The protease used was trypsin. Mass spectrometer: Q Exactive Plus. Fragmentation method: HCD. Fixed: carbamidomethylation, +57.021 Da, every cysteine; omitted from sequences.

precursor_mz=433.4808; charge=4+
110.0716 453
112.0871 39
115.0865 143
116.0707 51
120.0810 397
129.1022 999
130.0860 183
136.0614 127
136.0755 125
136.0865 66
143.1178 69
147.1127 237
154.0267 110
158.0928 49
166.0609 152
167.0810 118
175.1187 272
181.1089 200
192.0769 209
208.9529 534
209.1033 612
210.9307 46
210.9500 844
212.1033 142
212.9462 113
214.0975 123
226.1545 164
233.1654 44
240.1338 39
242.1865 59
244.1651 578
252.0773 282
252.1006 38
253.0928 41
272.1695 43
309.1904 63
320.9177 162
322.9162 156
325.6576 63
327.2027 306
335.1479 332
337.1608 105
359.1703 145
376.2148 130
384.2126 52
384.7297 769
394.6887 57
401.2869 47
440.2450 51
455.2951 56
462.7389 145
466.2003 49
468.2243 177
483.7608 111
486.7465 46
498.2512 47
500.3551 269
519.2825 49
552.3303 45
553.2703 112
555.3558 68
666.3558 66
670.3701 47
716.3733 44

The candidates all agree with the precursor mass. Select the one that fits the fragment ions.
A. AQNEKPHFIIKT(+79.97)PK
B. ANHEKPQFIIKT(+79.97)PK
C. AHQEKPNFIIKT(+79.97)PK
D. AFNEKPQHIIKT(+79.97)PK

C. Count of matched b and y ions: 4 for A, 4 for B, 7 for C and 4 for D.

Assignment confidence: 0.99
Annotated peaks: imm. H (110.0716) | imm. F (120.0810) | y1-18 (129.1022) | y1-17 (130.0860) | y1 (147.1127) | a2 (181.1089) | b2 (209.1033) | y2-18 (226.1545) | y2 (244.1651) | y3-98 (327.2027) | b3 (337.1608) | int. PNF (359.1703) | b7-17(2+) (394.6887) | y4-98 (455.2951) | b4 (466.2003) | b8-17(2+) (468.2243) | y4 (553.2703) | y5 (666.3558)